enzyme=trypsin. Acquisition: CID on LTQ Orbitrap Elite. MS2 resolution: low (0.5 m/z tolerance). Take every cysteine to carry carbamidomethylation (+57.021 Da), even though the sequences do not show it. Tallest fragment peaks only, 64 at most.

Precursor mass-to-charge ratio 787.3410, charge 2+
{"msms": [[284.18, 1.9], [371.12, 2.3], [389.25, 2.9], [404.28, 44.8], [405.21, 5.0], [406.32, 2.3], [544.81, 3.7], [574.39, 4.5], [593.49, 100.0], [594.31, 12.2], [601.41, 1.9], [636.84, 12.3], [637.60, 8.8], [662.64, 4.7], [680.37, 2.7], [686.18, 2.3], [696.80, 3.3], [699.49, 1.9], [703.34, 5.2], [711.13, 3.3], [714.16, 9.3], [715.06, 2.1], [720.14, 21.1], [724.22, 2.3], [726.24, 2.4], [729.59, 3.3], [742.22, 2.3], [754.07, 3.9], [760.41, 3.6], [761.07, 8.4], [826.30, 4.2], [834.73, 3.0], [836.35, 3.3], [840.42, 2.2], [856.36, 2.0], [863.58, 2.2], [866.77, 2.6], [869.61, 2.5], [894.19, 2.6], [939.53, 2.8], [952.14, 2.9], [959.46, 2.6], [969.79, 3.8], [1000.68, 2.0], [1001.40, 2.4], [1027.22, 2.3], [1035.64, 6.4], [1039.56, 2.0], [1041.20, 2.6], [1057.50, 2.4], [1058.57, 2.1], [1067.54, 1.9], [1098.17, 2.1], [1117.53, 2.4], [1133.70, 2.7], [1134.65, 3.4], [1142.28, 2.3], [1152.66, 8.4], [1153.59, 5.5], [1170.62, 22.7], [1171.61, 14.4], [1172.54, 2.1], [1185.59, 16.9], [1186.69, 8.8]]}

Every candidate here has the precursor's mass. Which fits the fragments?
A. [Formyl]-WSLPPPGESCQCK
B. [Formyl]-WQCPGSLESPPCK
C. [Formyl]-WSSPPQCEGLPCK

Answer: C
b and y ions matched to peaks: 3 for A, 3 for B and 14 for C.

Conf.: fairly high, 85%
What each peak is:
  404.28 y3+
  574.39 y5+
  703.34 y6+
  863.58 y7+
  544.81 y9++
  1185.59 y10+
  593.49 y10++
  636.84 y11++
  680.37 y12++
  389.25 b3+
  1057.50 b9+
  1170.62 b10+
  284.18 b2-H2O+
  371.12 b3-H2O+
  1152.66 b10-H2O+
  405.21 y3+ isotope
  1171.61 b10+ isotope
  1186.69 y10+ isotope